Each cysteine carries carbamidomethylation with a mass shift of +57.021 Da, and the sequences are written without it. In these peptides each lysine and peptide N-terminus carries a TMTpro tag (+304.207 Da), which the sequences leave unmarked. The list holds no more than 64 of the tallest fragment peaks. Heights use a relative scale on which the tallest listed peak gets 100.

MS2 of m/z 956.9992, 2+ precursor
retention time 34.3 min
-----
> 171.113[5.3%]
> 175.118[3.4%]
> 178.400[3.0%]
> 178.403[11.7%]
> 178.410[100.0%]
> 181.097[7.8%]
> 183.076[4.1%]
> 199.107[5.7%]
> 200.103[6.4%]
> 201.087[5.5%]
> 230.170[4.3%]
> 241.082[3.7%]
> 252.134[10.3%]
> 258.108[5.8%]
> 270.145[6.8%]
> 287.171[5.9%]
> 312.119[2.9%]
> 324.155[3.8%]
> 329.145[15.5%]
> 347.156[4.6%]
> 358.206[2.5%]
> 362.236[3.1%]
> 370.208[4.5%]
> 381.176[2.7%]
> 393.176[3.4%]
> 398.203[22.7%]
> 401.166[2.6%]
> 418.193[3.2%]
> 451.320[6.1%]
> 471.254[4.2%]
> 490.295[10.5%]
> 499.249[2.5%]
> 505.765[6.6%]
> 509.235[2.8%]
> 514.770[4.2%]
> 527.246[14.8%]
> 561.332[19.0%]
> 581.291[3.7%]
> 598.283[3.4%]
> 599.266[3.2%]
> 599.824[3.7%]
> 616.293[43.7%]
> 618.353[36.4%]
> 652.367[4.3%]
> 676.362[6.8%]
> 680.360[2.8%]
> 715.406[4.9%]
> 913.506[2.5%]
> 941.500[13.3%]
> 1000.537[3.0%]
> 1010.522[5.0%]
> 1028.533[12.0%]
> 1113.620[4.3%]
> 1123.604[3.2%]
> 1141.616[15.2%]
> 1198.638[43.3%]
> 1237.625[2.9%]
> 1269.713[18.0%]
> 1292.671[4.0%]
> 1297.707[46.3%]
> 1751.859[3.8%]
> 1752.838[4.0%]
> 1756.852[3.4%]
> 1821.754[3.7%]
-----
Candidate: GQAGPPESLGVPTAQEA
Estimated confidence: 0.99
Other possibilities: none close
Modifications: only the fixed ones
Elemental formula: C76[13C]7H134N20[15N]2O29
Calculated mass: 1911.9863 Da
Error: -1.3 ppm
Intensity explained: 66%
Source protein: Nuclear receptor corepressor 2 (NCOR2, Q9Y618)
Protein's organism: Homo sapiens
Measured neutral mass: 1911.984 Da
Termini: one end was not made by the enzyme
Peak annotations:
-----
> 171.113[5.3%] (int LG)
> 175.118[3.4%] (n/a)
> 178.400[3.0%] (n/a)
> 178.403[11.7%] (n/a)
> 178.410[100.0%] (n/a)
> 181.097[7.8%] (int PT-H2O)
> 183.076[4.1%] (n/a)
> 199.107[5.7%] (int PT)
> 200.103[6.4%] (int QA)
> 201.087[5.5%] (y2-H2O)
> 230.170[4.3%] (n/a)
> 241.082[3.7%] (n/a)
> 252.134[10.3%] (int GPP)
> 258.108[5.8%] (int QE)
> 270.145[6.8%] (int PTA)
> 287.171[5.9%] (n/a)
> 312.119[2.9%] (n/a)
> 324.155[3.8%] (int PPE)
> 329.145[15.5%] (y3-H2O)
> 347.156[4.6%] (y3)
> 358.206[2.5%] (n/a)
> 362.236[3.1%] (b1)
> 370.208[4.5%] (n/a)
> 381.176[2.7%] (int GPPE)
> 393.176[3.4%] (n/a)
> 398.203[22.7%] (int PTAQ)
> 401.166[2.6%] (y4-NH3)
> 418.193[3.2%] (y4)
> 451.320[6.1%] (n/a)
> 471.254[4.2%] (n/a)
> 490.295[10.5%] (b2)
> 499.249[2.5%] (n/a)
> 505.765[6.6%] (n/a)
> 509.235[2.8%] (n/a)
> 514.770[4.2%] (n/a)
> 527.246[14.8%] (int PTAQE)
> 561.332[19.0%] (b3)
> 581.291[3.7%] (int PPESLG)
> 598.283[3.4%] (y6-H2O)
> 599.266[3.2%] (y6-NH3)
> 599.824[3.7%] (n/a)
> 616.293[43.7%] (y6)
> 618.353[36.4%] (b4)
> 652.367[4.3%] (n/a)
> 676.362[6.8%] (n/a)
> 680.360[2.8%] (n/a)
> 715.406[4.9%] (b5)
> 913.506[2.5%] (a7)
> 941.500[13.3%] (b7)
> 1000.537[3.0%] (a8)
> 1010.522[5.0%] (b8-H2O)
> 1028.533[12.0%] (b8)
> 1113.620[4.3%] (a9)
> 1123.604[3.2%] (b9-H2O)
> 1141.616[15.2%] (b9)
> 1198.638[43.3%] (b10)
> 1237.625[2.9%] (n/a)
> 1269.713[18.0%] (a11)
> 1292.671[4.0%] (n/a)
> 1297.707[46.3%] (b11)
> 1751.859[3.8%] (n/a)
> 1752.838[4.0%] (n/a)
> 1756.852[3.4%] (n/a)
> 1821.754[3.7%] (n/a)
-----

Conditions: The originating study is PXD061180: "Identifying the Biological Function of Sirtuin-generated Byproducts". Derived from Homo sapiens. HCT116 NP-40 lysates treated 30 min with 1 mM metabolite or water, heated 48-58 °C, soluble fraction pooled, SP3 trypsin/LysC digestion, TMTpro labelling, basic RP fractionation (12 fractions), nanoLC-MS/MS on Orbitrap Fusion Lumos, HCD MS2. The peptides result from digestion with trypsin. Spectra from Orbitrap Fusion Lumos, fragmentation method HCD.